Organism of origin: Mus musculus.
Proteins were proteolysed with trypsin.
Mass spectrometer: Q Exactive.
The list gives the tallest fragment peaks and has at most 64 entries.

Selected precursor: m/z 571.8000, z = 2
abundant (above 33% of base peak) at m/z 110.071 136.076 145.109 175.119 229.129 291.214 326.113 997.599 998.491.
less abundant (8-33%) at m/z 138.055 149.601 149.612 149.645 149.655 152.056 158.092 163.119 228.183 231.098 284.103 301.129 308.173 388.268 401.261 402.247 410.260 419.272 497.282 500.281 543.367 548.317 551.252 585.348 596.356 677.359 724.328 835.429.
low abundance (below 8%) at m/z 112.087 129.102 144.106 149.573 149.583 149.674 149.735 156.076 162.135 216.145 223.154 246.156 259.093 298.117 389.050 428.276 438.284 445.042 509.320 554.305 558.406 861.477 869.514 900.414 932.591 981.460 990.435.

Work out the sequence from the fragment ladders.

The neutral mass calculated from the precursor m/z 571.8000 and charge 2+ is 1141.585 Da.

Starting from water plus a proton (19.018), the y series reads from the C-terminus:
y1 291.214: +272.196 = K(+144.10)
y2 419.272: +128.058 = Q
y3 548.317: +129.045 = E
y4 677.359: +129.042 = E
y6 835.429: +158.070 = a mass that would fit A + S, or G + T
Remainder from the last y ion to MH+: 307.16 = Y with the terminal +144.10

We read the b series from the N-terminus, starting from a proton (1.007):
b1 308.173: +307.166 = Y with the terminal +144.10
b ion 724.328: +416.155 = a gap, left open
The whole peptide (MH+ - H2O) lies 400.25 above the last b ion, matching a mass that would fit K(+144.10) + Q

These singly charged ions give only part of the sequence: (itraq4)-Y<gap 158.070>EEQK(itraq4).

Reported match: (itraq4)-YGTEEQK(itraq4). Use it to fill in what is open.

GT accounts for the 158.070 gap (calc. 158.069).
Its calculated mass is 1141.586 Da, and the precursor gives 1141.585.

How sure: strong
Assignments: 136.076: imm(Y) | 145.109: intact tag | 291.214: y1 | 308.173: b1 | 401.261: y2-H2O | 402.247: y2-NH3 | 419.272: y2 | 548.317: y3 | 677.359: y4 | 724.328: b5 | 835.429: y6